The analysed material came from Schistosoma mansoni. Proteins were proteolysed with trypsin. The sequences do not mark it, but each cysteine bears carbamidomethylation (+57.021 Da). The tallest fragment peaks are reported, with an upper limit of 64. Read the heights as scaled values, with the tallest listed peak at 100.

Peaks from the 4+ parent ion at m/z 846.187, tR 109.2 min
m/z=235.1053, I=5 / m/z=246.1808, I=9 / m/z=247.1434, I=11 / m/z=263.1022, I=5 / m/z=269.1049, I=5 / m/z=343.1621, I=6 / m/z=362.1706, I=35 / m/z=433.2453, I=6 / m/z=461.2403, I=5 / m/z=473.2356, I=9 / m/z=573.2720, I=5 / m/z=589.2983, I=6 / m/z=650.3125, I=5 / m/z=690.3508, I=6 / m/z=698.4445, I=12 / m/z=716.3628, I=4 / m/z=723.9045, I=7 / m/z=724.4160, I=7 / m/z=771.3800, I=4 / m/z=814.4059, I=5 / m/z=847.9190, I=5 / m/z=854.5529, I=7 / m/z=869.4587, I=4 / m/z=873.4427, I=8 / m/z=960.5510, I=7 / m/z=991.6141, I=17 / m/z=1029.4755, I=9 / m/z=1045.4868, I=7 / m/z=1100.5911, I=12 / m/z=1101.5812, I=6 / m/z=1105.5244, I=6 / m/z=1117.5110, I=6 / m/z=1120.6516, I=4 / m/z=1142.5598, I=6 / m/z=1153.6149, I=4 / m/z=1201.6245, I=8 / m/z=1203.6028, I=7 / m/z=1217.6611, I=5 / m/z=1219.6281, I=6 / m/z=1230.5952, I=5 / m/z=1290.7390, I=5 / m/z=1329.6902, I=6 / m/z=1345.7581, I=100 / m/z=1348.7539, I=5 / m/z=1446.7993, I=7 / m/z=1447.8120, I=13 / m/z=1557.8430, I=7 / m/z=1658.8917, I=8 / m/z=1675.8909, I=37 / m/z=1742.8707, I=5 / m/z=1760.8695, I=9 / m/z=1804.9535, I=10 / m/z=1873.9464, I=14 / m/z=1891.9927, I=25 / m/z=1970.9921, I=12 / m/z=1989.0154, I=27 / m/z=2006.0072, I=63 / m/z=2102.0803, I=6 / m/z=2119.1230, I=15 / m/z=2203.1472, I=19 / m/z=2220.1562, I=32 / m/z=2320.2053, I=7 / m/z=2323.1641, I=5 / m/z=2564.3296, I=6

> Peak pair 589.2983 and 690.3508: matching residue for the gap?
The difference is 101.0525, which corresponds to threonine (T), residue mass 101.0477.

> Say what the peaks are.
internal FD-CO (235.11); y(2) (246.18); b(2) (247.14); internal FD (263.10); internal DVQ (343.16); b(3) (362.17); a(4) (433.25); b(4) (461.24); b(5) (589.30); b(6) (690.35); y(6) (698.44); y(12)++ (723.90); y(7) (854.55); y(8) (991.61); b(10)-H2O (1045.49); y(19)-H2O++ (1101.58); y(9) (1120.65); y(21)-H2O++ (1201.62); y(11) (1345.76); y(12) (1446.80); y(12) 13C (1447.81); y(13)-NH3 (1557.84); y(14)-NH3 (1658.89); y(14) (1675.89); y(15) (1804.95); y(16)-H2O (1873.95); y(16) (1891.99); y(17)-NH3 (1989.02); y(17) (2006.01); y(18)-NH3 (2102.08); y(18) (2119.12); y(19)-NH3 (2203.15); y(19) (2220.16); y(23) (2564.33)

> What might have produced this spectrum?
VFDVQTQSGTVTINSETQTPQEHRPIIEVK (secure)